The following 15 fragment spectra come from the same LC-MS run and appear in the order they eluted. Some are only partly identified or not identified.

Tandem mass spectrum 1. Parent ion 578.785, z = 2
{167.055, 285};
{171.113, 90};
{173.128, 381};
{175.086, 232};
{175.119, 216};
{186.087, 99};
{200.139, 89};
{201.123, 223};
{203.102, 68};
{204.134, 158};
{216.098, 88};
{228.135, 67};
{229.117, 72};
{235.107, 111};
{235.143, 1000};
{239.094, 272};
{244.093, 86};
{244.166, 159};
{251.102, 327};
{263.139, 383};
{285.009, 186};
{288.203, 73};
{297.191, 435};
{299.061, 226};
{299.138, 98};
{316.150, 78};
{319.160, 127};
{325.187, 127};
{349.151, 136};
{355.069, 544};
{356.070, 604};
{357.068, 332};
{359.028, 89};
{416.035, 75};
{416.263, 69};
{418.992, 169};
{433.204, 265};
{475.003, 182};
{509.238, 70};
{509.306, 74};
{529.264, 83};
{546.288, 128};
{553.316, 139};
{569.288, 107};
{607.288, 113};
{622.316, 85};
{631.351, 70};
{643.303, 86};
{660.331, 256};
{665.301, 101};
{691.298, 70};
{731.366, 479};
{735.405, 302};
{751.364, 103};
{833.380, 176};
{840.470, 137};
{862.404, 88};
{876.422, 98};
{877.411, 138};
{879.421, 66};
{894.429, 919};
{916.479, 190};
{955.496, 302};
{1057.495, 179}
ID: VYYANLNN(+0.98)GK
Reliability: confident
Chemical formula: C52H77N13O17
Neutral mass: 1155.555 Da
Fragment matches: 204.134: y2, 235.143: a2, 263.139: b2, 319.160: y3, 349.151: internal-YAN, 433.204: y4, 529.264: y5-NH3, 546.288: y5, 643.303: y6-NH3, 660.331: y6, 731.366: y7, 877.411: y8-NH3, 894.429: y8, 1057.495: y9

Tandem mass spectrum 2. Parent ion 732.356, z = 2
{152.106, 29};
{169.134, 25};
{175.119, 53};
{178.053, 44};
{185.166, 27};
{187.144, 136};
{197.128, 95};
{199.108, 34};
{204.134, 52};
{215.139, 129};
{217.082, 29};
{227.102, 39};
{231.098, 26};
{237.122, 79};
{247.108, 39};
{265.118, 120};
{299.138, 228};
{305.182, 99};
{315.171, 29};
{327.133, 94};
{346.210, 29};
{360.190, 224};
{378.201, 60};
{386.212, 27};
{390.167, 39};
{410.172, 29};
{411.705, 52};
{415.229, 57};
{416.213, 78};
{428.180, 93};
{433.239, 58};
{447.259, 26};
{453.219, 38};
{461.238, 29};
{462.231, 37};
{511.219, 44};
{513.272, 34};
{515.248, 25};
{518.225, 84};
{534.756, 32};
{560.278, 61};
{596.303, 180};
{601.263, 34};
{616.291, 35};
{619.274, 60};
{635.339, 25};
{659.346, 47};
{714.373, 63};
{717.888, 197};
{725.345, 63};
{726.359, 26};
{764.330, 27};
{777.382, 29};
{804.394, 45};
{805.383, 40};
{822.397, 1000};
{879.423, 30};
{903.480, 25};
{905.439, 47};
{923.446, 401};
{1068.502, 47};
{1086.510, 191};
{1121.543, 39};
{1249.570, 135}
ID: unassigned
Neutral mass: 1462.697 Da

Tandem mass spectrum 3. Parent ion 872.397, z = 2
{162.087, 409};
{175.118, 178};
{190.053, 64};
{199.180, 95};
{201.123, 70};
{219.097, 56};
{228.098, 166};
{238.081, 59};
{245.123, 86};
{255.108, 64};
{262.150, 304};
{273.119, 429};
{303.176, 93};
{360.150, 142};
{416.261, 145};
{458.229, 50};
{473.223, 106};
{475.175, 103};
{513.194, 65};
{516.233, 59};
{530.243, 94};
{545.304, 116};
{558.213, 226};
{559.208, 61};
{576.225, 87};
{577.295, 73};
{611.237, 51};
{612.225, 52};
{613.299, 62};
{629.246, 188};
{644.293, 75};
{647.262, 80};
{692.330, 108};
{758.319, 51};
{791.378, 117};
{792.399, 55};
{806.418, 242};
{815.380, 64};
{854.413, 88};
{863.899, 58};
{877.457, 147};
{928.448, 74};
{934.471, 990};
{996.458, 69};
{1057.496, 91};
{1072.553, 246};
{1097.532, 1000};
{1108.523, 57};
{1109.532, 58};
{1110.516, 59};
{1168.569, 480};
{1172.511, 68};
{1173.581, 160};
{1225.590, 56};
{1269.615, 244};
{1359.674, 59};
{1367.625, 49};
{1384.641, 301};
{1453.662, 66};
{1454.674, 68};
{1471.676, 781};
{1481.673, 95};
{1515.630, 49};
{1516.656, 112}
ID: (+57.02)-SQSDTAYGANFELQR
Reliability: likely
Neutral mass: 1742.779 Da
Fragment matches: 175.118: y1, 245.123: a2, 255.108: b2-H2O, 273.119: b2, 303.176: y2, 360.150: b3, 416.261: y3, 475.175: b4, 545.304: y4, 558.213: b5-H2O, 576.225: b5, 629.246: b6-H2O, 647.262: b6, 806.418: y6, 877.457: y7, 934.471: y8, 1097.532: y9, 1168.569: y10, 1269.615: y11, 1367.625: y12-NH3, 1384.641: y12, 1453.662: y13-H2O, 1454.674: y13-H2O M+1, 1471.676: y13

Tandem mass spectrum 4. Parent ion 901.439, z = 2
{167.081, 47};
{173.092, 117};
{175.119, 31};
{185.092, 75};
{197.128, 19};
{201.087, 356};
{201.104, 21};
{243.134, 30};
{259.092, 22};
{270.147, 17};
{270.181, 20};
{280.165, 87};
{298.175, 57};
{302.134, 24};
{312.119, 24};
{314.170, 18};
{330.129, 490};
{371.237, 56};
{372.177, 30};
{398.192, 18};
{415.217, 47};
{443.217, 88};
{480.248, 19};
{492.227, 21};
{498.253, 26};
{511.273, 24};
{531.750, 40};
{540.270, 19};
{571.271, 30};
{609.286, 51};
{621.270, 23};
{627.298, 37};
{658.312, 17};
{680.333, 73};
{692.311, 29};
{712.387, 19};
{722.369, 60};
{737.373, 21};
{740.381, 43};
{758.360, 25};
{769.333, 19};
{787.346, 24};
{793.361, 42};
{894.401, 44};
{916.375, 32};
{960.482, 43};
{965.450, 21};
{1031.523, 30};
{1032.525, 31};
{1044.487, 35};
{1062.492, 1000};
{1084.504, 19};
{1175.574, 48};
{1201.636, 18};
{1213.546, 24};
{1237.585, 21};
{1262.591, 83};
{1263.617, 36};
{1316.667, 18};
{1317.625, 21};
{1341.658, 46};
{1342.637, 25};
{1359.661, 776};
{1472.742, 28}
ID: unknown
Neutral mass: 1800.863 Da

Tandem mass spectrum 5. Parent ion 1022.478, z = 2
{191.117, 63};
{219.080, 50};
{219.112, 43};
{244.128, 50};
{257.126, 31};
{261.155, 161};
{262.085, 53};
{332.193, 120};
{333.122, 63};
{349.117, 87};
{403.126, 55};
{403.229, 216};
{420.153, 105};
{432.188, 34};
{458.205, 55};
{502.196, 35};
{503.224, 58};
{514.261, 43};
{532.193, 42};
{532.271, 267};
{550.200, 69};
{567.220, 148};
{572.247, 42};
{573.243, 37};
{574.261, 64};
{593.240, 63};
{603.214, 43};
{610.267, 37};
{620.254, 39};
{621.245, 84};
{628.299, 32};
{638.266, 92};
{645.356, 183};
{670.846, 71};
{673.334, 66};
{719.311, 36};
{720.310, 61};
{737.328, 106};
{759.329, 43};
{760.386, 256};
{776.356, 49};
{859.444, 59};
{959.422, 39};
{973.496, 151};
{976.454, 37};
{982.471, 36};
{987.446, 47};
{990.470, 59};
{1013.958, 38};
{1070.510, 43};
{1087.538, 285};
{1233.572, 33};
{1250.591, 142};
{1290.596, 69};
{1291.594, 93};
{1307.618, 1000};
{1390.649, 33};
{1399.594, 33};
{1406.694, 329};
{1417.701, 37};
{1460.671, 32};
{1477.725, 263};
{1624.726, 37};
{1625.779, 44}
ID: AFSNM(+15.99)AVGYNNVD(+14.02)VEAANK
Reliability: unlikely
Competing matches: AFSNM(+15.99)AVGYNNVDVE(+14.02)AANK [unlikely]
The site of the modification is ambiguous.
Neutral mass: 2042.941 Da
Fragment matches, taking the likeliest candidate: 191.117: a2, 219.080: internal-M(+15.99)A, 219.112: b2, 244.128: y2-NH3, 257.126: internal-AAN, 261.155: y2, 262.085: internal-NM(+15.99), 332.193: y3, 333.122: internal-NM(+15.99)A, 349.117: internal-SNM(+15.99), 403.229: y4, 420.153: internal-SNM(+15.99)A, 432.188: internal-NM(+15.99)AV, 503.224: b5-CH4SO, 514.261: y5-H2O, 532.271: y5, 550.200: b5-NH3, 567.220: b5, 574.261: b6-CH4SO, 610.267: a6, 620.254: b6-H2O, 638.266: b6, 673.334: b7-CH4SO, 719.311: b7-H2O, 720.310: b7-NH3, 737.328: b7, 760.386: y7, 859.444: y8, 973.496: y9, 990.470: parent-CH4SO++, 1013.958: parent-NH3++, 1070.510: y10-NH3, 1087.538: y10, 1233.572: y11-NH3, 1250.591: y11, 1290.596: y12-NH3, 1291.594: y12-NH3 M+1, 1307.618: y12, 1406.694: y13, 1477.725: y14

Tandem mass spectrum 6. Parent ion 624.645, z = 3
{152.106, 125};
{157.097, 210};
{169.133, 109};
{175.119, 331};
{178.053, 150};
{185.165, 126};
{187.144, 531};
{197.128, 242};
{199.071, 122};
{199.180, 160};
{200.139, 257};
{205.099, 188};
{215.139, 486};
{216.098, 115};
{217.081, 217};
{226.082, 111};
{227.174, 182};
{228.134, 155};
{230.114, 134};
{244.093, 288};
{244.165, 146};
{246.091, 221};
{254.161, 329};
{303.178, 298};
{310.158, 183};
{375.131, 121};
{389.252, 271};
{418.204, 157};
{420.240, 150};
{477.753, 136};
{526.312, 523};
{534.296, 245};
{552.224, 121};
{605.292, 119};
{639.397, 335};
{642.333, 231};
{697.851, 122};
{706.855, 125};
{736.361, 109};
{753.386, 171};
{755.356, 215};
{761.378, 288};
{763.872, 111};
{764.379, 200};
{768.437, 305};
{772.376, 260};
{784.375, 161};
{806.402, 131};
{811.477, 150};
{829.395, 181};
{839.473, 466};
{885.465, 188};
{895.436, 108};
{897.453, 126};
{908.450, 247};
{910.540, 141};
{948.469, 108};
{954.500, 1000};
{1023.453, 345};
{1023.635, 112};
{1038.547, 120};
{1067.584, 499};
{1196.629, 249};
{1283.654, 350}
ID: EVIDMSELYTDIMRR isolated at M+1
Reliability: possible
Neutral mass: 1870.913 Da (M+1 peak)
Fragment matches: 477.753: y7++, 534.296: y8++, 642.333: y10++, 954.500: y7, 1067.584: y8, 1196.629: y9, 1283.654: y10

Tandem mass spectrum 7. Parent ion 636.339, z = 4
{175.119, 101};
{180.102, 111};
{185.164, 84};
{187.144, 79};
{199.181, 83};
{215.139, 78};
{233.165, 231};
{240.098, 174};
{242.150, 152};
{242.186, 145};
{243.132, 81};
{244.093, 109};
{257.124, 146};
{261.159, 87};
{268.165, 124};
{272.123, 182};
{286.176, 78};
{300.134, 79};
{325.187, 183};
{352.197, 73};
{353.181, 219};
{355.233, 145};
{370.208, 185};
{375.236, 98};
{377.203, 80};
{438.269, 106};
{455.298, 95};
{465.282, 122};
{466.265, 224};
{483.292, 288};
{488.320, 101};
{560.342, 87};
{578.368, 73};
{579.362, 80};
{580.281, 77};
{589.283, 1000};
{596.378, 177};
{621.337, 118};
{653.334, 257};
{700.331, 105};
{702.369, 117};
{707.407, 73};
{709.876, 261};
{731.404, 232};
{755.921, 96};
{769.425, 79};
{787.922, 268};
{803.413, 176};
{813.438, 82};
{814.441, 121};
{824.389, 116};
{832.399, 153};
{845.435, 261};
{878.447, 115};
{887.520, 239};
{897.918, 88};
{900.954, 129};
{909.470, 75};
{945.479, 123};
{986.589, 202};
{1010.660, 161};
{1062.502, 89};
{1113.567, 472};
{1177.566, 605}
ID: QGALLLEQ(+0.98)DGIIKPWM(+15.99)GGEISLR isolated at M+1
Reliability: likely
Competing matches: QGALLLEQDGIIKPWM(+15.99)GGEISLR isolated at M+2 [unlikely]
Either deamidation, or the instrument picked a heavier isotope.
Neutral mass: 2541.327 Da (M+1 peak)
Fragment matches, taking the likeliest candidate: 175.119: y1, 240.098: b3-NH3, 242.150: internal-GAL, 244.093: internal-GGE, 257.124: b3, 352.197: b4-H2O, 353.181: b4-NH3, 355.233: internal-GALL, 370.208: b4, 375.236: y3, 455.298: a5, 465.282: b5-H2O, 466.265: b5-NH3, 483.292: b5, 488.320: y4, 578.368: b6-H2O, 596.378: b6, 707.407: b7-H2O, 731.404: y7, 814.441: y8-CH4SO, 878.447: y8

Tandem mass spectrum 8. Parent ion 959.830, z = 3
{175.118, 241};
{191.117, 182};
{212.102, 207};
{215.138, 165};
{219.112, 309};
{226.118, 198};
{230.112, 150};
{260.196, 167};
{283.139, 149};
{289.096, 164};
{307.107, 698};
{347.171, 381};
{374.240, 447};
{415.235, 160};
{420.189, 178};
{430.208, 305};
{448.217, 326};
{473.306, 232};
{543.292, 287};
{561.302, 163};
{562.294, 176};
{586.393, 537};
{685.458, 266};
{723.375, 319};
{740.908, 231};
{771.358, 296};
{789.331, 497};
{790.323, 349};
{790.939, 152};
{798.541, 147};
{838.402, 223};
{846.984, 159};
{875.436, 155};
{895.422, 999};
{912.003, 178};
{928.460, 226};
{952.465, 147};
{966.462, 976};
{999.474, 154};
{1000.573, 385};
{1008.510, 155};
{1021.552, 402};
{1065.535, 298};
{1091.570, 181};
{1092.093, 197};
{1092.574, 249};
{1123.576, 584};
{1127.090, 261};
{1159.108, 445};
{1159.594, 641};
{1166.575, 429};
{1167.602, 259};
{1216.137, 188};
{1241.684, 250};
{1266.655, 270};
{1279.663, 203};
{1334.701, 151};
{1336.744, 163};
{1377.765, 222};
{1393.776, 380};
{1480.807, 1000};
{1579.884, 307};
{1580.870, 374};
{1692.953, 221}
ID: FAQTLAGM(+15.99)GYELVSGGTENHLVLVNLK
Reliability: likely
Neutral mass: 2876.468 Da
Fragment matches: 191.117: a2, 219.112: b2, 260.196: y2, 347.171: b3, 374.240: y3, 430.208: b4-H2O, 448.217: b4, 473.306: y4, 543.292: b5-H2O, 561.302: b5, 586.393: y5, 685.458: y6, 740.908: y14++, 798.541: y7, 846.984: y16++, 1021.552: y19++, 1091.570: y21-CH4SO++, 1123.576: y21++, 1336.744: y12, 1393.776: y13, 1480.807: y14, 1579.884: y15, 1692.953: y16

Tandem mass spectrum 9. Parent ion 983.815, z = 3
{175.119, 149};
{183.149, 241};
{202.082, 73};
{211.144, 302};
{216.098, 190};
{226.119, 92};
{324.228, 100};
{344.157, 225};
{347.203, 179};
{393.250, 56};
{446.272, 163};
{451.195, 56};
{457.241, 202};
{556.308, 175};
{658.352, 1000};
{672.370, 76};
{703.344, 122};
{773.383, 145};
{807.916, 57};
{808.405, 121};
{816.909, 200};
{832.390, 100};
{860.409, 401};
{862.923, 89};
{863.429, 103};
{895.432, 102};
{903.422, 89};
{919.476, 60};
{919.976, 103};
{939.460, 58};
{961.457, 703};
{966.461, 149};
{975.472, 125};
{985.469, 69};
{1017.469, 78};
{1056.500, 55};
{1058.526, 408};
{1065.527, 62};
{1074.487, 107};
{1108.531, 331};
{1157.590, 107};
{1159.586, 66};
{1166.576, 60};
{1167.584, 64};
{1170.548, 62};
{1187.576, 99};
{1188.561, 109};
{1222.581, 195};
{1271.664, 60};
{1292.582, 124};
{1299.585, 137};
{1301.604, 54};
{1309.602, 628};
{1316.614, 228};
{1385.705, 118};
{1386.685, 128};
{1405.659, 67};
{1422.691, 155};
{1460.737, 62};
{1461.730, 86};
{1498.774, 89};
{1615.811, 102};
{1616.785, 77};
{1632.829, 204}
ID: SQQLVM(+15.99)EANGLEPLLSNFTSDPDVTAR isolated at M+1
Reliability: confident
Chemical formula: C125H202N34O46S
Neutral mass: 2948.423 Da (M+1 peak)
Fragment matches: 175.119: y1, 183.149: internal-PL-CO, 202.082: internal-SN, 211.144: internal-PL, 216.098: b2, 324.228: internal-PLL, 344.157: b3, 347.203: y3, 446.272: y4, 457.241: b4, 556.308: b5, 658.352: y6, 672.370: internal-PLLSNF, 703.344: b6, 773.383: y7, 807.916: y15-H2O++, 808.405: y15-NH3++, 816.909: y15++, 832.390: b7, 860.409: y8, 903.422: b8, 961.457: y9, 1017.469: b9, 1074.487: b10, 1108.531: y10, 1170.548: b11-NH3, 1187.576: b11, 1188.561: y22-NH3++, 1222.581: y11, 1292.582: y12-NH3, 1299.585: b12-NH3, 1309.602: y12, 1316.614: b12, 1405.659: y13-NH3, 1422.691: y13, 1615.811: y15-NH3, 1632.829: y15

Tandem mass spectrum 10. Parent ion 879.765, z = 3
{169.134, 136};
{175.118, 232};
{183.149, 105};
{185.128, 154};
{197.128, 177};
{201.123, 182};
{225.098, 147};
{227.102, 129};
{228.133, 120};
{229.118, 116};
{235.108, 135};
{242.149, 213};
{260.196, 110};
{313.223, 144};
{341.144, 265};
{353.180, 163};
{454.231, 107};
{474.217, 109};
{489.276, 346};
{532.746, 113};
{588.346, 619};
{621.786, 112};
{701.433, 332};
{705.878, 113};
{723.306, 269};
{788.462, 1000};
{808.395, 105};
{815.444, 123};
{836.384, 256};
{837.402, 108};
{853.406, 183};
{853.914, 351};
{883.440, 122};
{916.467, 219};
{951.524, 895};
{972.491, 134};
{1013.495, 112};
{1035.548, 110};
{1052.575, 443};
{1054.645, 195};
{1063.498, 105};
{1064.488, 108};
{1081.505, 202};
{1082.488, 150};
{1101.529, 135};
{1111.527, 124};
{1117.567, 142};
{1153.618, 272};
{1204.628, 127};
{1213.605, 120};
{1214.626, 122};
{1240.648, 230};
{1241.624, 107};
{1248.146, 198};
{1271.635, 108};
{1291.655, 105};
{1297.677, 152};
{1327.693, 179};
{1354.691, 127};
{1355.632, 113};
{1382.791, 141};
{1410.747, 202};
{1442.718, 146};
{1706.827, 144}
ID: ALFM(+15.99)DEISTGLDSSTTYSIVNSLR isolated at M+1
Reliability: confident
Chemical formula: C113H182N28O42S
Neutral mass: 2636.273 Da (M+1 peak)
Fragment matches: 175.118: y1, 185.128: b2, 201.123: internal-IS, 229.118: internal-LD, 489.276: y4, 588.346: y5, 701.433: y6, 723.306: b6, 788.462: y7, 808.395: a7, 836.384: b7, 951.524: y8, 1013.495: y19-NH3++, 1035.548: y9-NH3, 1052.575: y9, 1081.505: b10, 1153.618: y10, 1240.648: y11, 1327.693: y12, 1442.718: y13

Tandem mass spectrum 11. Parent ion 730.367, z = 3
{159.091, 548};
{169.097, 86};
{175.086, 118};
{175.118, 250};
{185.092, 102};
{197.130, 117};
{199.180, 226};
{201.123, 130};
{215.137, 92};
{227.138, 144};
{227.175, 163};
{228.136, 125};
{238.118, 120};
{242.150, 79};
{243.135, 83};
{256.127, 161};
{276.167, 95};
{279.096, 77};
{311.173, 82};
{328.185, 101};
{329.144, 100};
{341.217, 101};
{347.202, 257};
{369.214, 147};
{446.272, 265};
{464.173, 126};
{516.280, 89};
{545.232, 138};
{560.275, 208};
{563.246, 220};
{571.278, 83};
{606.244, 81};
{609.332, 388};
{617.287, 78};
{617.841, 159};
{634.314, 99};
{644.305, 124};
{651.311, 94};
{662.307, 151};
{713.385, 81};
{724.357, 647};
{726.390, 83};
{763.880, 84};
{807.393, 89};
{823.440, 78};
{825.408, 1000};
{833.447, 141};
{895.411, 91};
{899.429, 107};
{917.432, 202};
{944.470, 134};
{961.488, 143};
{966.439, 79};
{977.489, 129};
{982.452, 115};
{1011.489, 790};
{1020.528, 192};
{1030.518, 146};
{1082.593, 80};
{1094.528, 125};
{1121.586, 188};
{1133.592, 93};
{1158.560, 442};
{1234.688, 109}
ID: VSFNDVPSAIFWTDYVATR isolated at M+1
Reliability: confident
Chemical formula: C102H146N24O30
Neutral mass: 2188.079 Da (M+1 peak)
Fragment matches: 159.091: Imm-W, 169.097: b2-H2O, 175.118: y1, 185.092: internal-PS, 197.130: internal-VP, 238.118: internal-PSA-H2O, 256.127: internal-PSA, 276.167: y2, 279.096: internal-DY, 329.144: internal-NDV, 347.202: y3, 369.214: internal-PSAI, 446.272: y4, 464.173: internal-SFND, 516.280: internal-PSAIF, 545.232: b5-H2O, 563.246: b5, 609.332: y5, 634.314: a6, 644.305: b6-H2O, 662.307: b6, 724.357: y6, 763.880: y13++, 807.393: y7-H2O, 825.408: y7, 899.429: b9-H2O, 917.432: b9, 1011.489: y8, 1030.518: b10, 1158.560: y9

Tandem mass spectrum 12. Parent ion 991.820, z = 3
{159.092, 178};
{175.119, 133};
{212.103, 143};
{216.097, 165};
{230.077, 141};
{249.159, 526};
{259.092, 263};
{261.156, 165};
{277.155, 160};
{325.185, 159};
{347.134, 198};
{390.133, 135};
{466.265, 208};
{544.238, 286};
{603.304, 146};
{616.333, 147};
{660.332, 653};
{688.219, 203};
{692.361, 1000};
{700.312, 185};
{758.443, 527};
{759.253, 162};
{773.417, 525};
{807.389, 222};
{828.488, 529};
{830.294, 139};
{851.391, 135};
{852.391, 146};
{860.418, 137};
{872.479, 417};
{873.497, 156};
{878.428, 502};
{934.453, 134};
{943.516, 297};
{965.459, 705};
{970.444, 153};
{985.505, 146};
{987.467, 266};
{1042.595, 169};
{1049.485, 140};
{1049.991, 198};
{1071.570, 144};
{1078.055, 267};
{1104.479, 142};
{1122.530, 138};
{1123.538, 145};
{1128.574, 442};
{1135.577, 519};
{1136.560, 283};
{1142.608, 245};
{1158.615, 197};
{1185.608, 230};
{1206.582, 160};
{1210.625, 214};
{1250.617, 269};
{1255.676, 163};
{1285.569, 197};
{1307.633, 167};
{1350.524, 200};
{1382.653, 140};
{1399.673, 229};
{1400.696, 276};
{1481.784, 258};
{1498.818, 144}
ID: NDSNLMAQLFQNDPELAQAVLGNDLNK isolated at M+1
Reliability: probable
Chemical formula: C126H202N36O45S
Neutral mass: 2972.438 Da (M+1 peak)
Fragment matches: 230.077: b2, 261.156: y2, 544.238: b5, 603.304: y5, 660.332: y6, 773.417: y7, 872.479: y8, 943.516: y9, 970.444: b9-NH3, 987.467: b9, 1071.570: y10, 1142.608: y11, 1206.582: y22-NH3++, 1255.676: y12, 1481.784: y14

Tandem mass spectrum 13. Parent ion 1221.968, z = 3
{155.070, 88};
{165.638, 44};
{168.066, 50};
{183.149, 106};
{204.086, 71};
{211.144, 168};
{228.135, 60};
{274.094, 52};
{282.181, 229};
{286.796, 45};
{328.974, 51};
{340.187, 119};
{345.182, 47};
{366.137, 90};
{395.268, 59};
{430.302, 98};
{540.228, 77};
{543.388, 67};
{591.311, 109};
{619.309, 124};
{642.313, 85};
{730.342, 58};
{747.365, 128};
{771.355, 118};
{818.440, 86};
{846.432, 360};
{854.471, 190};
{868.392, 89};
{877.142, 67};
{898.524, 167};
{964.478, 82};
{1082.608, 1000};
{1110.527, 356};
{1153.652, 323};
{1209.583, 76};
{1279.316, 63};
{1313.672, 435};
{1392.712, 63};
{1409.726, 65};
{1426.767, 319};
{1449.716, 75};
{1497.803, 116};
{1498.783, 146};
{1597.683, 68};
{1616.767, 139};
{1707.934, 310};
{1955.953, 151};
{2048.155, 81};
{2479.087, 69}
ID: FSDGIVQVPSLTQDEPLEPLALC(+57.02)APSPEELGILK isolated at M+1
Reliability: probable
Chemical formula: C164H264N38O54S
Neutral mass: 3662.882 Da (M+1 peak)
Fragment matches: 183.149: internal-PL-CO, 211.144: internal-PL, 228.135: internal-VQ, 282.181: internal-PLA, 340.187: internal-EPL, 395.268: internal-PLAL, 430.302: y4, 540.228: internal-PSPEE, 543.388: y5, 591.311: a6, 619.309: b6, 642.313: internal-PSLTQD, 730.342: b7-NH3, 747.365: b7, 818.440: a8, 846.432: b8, 854.471: y16++, 898.524: y8, 1082.608: y10, 1153.652: y11, 1313.672: y12, 1409.726: y13-NH3, 1426.767: y13, 1497.803: y14, 1616.767: b15, 1707.934: y16, 1955.953: b18

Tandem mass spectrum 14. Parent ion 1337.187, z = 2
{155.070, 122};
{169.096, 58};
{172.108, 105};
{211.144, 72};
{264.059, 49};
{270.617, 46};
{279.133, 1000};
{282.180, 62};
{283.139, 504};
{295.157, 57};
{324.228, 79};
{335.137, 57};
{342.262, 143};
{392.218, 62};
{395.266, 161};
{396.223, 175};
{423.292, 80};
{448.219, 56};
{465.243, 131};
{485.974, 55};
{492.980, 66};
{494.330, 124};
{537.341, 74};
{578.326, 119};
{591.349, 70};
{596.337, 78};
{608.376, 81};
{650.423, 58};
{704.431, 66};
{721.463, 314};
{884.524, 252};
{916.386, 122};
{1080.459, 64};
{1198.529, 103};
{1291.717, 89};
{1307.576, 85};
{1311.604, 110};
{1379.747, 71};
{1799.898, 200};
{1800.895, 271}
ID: APLLVNIYPYFSYSGNPGQISLPY
Reliability: probable
Chemical formula: C129H185N27O35
Neutral mass: 2672.359 Da
Termini: one end was not made by the enzyme
Fragment matches: 169.096: b2, 211.144: internal-PL, 279.133: y2, 282.180: b3, 283.139: internal-PGQ, 324.228: internal-PLL, 392.218: y3, 395.266: b4, 396.223: internal-PGQI, 494.330: b5, 537.341: internal-PLLVN, 591.349: b6-NH3, 596.337: internal-PGQISL, 608.376: b6, 650.423: internal-PLLVNI, 704.431: b7-NH3, 721.463: b7, 884.524: b8, 1291.717: b11, 1799.898: b16, 1800.895: b16 M+1

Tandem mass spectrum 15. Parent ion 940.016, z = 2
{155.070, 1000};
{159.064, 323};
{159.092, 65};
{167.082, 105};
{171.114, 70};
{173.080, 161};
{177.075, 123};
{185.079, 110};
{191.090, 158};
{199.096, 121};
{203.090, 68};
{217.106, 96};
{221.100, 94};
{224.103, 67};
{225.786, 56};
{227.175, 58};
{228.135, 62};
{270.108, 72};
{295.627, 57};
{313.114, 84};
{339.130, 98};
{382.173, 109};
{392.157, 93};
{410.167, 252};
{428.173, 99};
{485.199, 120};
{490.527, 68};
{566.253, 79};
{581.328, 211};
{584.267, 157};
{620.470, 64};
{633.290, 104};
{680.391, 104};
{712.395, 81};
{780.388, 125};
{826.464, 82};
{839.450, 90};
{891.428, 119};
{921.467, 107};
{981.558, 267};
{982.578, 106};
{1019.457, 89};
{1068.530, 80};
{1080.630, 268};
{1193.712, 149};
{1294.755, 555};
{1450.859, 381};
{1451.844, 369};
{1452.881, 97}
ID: DGPSAGVTLVTSLVSLFSK isolated at M+1
Reliability: confident
Chemical formula: C84H140N20O28
Neutral mass: 1878.017 Da (M+1 peak)
Fragment matches: 228.135: internal-AGV, 270.108: b3, 339.130: b4-H2O, 410.167: b5-H2O, 428.173: b5, 485.199: b6, 566.253: b7-H2O, 581.328: y5, 584.267: b7, 680.391: y6, 780.388: b9-H2O, 981.558: y9, 1080.630: y10, 1193.712: y11, 1294.755: y12, 1450.859: y14

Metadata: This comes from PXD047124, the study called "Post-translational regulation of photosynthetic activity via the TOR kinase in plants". organism=Nicotiana benthamiana. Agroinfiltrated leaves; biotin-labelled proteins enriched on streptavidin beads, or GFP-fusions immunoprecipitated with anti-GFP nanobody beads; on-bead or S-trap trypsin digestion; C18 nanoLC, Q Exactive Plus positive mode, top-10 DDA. Experimental condition: material: leaf; treatment: biotin labelling; extract: streptavidin enrichment of biotinylated proteins. The peptides come from proteins digested with trypsin. Fragmentation: HCD.